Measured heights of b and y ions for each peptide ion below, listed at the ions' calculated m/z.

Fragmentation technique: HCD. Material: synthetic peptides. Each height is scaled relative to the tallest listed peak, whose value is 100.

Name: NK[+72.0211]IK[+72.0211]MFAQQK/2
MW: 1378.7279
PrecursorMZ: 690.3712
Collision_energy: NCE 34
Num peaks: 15
147.113 20 y1
275.171 11 y2
311.171 2 y5^2
315.166 100 b2
403.230 8 y3
428.250 32 b3
474.267 25 y4
621.336 23 y5
628.366 6 b4
752.376 37 y6
759.407 3 b5
906.475 3 b6
952.492 60 y7
977.512 3 b7
1065.576 39 y8

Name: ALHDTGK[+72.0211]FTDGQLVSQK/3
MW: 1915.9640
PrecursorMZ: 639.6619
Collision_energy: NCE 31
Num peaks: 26
138.089 1 y2^2
147.113 37 y1
185.128 5 b2
275.171 11 y2
322.187 8 b3
362.203 100 y3
398.203 55 b7^2
437.214 13 b4
461.272 39 y4
488.259 7 y9^2
522.261 18 b9^2
538.262 6 b5
574.356 39 y5
595.283 20 b6
702.414 8 y6
728.857 3 b13^2
759.436 37 y7
795.400 55 b7
798.399 1 y14^2
821.907 2 b15^2
874.463 43 y8
942.468 48 b8
975.511 27 y9
1043.516 13 b9
1122.579 8 y10
1215.564 7 b11

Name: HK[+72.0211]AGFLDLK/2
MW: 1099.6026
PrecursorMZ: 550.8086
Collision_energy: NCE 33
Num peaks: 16
147.113 84 y1
260.197 89 y2
307.158 1 b5^2
338.182 100 b2
375.224 15 y3
409.219 11 b3
466.241 9 b4
488.308 7 y4
613.309 36 b5
635.376 3 y5
692.398 12 y6
726.393 17 b6
763.435 51 y7
841.420 80 b7
954.504 9 b8
963.551 31 y8